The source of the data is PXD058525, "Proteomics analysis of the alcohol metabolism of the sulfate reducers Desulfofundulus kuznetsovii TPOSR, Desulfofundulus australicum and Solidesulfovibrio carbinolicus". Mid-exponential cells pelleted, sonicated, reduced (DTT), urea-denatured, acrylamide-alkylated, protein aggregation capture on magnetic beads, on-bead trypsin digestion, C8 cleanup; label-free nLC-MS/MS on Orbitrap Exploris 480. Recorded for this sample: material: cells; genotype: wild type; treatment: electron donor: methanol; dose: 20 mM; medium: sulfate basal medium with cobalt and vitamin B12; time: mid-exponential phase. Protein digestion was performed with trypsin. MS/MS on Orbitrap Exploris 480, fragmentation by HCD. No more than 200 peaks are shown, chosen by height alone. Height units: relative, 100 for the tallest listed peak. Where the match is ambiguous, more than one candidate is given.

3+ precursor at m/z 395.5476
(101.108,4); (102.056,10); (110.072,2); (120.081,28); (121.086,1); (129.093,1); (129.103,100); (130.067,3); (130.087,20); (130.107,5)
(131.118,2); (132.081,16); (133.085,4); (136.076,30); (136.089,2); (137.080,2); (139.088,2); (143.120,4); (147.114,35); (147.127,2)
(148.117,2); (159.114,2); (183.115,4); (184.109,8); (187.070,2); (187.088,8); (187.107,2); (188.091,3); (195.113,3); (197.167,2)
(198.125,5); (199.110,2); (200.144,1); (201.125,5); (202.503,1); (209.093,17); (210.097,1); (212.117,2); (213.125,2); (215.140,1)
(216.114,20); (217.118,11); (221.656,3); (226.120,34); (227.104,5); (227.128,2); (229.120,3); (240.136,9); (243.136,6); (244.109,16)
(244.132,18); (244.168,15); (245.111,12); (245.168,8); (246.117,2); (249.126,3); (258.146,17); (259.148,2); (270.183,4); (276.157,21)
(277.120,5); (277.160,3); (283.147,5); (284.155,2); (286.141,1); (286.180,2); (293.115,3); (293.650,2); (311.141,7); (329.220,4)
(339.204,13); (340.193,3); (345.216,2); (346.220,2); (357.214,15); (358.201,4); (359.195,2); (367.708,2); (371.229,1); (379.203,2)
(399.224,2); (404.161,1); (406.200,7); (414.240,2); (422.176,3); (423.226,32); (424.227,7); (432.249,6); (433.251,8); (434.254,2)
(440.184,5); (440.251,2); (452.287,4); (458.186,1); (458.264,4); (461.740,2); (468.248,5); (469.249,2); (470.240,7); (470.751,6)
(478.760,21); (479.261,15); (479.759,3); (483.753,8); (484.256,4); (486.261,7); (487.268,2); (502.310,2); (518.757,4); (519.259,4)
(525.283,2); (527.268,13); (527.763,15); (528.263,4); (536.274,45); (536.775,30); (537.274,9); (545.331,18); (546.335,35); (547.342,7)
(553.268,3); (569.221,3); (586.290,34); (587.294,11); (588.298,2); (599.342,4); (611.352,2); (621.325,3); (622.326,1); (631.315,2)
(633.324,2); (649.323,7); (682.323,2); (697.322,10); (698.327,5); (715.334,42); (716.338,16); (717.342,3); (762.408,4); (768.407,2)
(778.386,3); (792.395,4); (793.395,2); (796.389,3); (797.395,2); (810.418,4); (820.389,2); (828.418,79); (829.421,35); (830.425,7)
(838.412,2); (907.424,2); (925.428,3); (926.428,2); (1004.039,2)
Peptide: LDKLEYFEK [99%]
Modifications: none
Mass error: +7.1 ppm
Explained intensity: 65%
Backbone bonds with an ion: 8 of 8
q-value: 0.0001
Peak labels: 101.11 is K immonium, 102.06 is E immonium, 120.08 is F immonium, 121.09 is F immonium isotope, 129.10 is y1-18, 130.07 is y2-17(2+), 130.09 is y1-17, 130.11 is y1-18 isotope, 136.08 is Y immonium, 137.08 is Y immonium isotope, 147.11 is y1, 148.12 is y1 isotope, 201.13 is a2, 212.12 is y3(2+), 215.14 is int. LE-28, 229.12 is b2, 243.14 is int. LE, 244.13 is int. DK, 249.13 is int. FE-28, 258.15 is y2-18, 259.15 is y2-18 isotope, 276.16 is y2, 277.12 is int. FE, 277.16 is y2 isotope, 283.15 is int. YF-28, 293.12 is int. EY, 293.65 is y4(2+), 311.14 is int. YF, 329.22 is a3, 339.20 is b3-18, 357.21 is b3, 371.23 is int. KLE, 406.20 is y3-17, 422.18 is int. EYF-18, 423.23 is y3, 424.23 is y3 isotope, 440.18 is int. EYF, 452.29 is b4-18, 478.76 is y7(2+), 479.26 is y7(2+) isotope, 479.76 is y7(2+) 2nd isotope, 486.26 is int. DKLE, 487.27 is int. DKLE isotope, 527.27 is y8-18(2+), 527.76 is y8-17(2+), 528.26 is y8-17(2+) isotope, 536.27 is y8(2+), 536.78 is y8(2+) isotope, 537.27 is y8(2+) 2nd isotope, 553.27 is int. LEYF, 586.29 is y4, 587.29 is y4 isotope, 588.30 is y4 2nd isotope, 599.34 is b5, 697.32 is y5-18, 698.33 is y5-18 isotope, 715.33 is y5, 716.34 is y5 isotope, 717.34 is y5 2nd isotope, 762.41 is b6, 828.42 is y6, 829.42 is y6 isotope, 830.43 is y6 2nd isotope